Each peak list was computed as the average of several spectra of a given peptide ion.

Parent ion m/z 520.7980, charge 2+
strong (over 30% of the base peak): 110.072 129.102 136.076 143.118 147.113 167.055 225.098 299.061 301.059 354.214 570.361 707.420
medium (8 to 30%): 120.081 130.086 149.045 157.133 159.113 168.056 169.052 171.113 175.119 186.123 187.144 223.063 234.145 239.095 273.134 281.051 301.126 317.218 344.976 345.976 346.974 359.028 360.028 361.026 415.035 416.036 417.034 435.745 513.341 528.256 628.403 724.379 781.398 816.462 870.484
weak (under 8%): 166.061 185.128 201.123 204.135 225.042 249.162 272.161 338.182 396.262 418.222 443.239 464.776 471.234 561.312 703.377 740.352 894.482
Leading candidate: AVYHGPVGLK
Estimated confidence: almost certain, 99%
Modifications: none
Molecular formula: C49H77N13O12
Share of listed intensity explained: 44%
Cleavages seen: 7 of 9
Taxon: Escherichia coli
Peak labels:
  147.113 y(1)+
  317.218 y(3)+
  513.341 y(5)+
  570.361 y(6)+
  707.420 y(7)+
  354.214 y(7)++
  870.484 y(8)+
  435.745 y(8)++
  171.113 b(2)+
  471.234 b(4)+
  528.256 b(5)+
  724.379 b(7)+
  781.398 b(8)+
  894.482 b(9)+
  129.102 y(1)-H2O+
  130.086 y(1)-NH3+
  143.118 a(2)+
  443.239 a(4)+
  110.072 immonium H
  136.076 immonium Y

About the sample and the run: The biological source of the sample is Escherichia coli. The technique used to fragment the peptides was HCD.